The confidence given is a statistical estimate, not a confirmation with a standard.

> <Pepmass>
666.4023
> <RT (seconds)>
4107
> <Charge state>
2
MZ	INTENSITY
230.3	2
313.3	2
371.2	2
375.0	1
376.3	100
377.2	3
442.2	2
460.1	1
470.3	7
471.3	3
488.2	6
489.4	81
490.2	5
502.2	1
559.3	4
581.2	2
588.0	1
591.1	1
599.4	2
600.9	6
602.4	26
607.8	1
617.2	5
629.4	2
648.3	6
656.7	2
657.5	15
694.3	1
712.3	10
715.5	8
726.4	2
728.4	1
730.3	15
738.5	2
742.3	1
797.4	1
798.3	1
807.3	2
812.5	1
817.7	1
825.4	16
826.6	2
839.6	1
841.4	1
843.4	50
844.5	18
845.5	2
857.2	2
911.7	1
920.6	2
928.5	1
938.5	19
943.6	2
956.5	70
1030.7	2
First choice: DVSSVELLLK[+229.1629]
Probability correct: 99%
PTMs: a TMT 6/10/11-plex tag on K10
Calculated monoisotopic mass: 1330.7911 Da
Backbone bonds with an ion: 8 of 9
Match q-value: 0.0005
Protein match: Spectrin beta chain, erythrocytic (Sptb, P15508)
Position in protein: 1925-1934
Organism: Mus musculus
Peak labels: b4-H2O (371.2); y1 (376.3); y1 isotope (377.2); b5-H2O (470.3); b5 (488.2); y2 (489.4); y8++ (559.3); b6-H2O (599.4); y3 (602.4); b6 (617.2); parent-H2O++ (657.5); b7-H2O (712.3); y4 (715.5); b7 (730.3); b8-H2O (825.4); b8 (843.4); y5 (844.5); y5 isotope (845.5); b9-H2O (938.5); y6 (943.6); b9 (956.5); y7 (1030.7)

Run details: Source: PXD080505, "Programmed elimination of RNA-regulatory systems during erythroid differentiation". Species in the dataset: Homo sapiens and Mus musculus. Sample conditions: material: sorted blood reticulocytes; method: TMT multiplexed, SPS-MS3 with FAIMS; fraction: BPRP fraction 01. Digested with trypsin. The fragmentation method was CID. Fragments were measured at unit resolution, so match them within 0.5 m/z.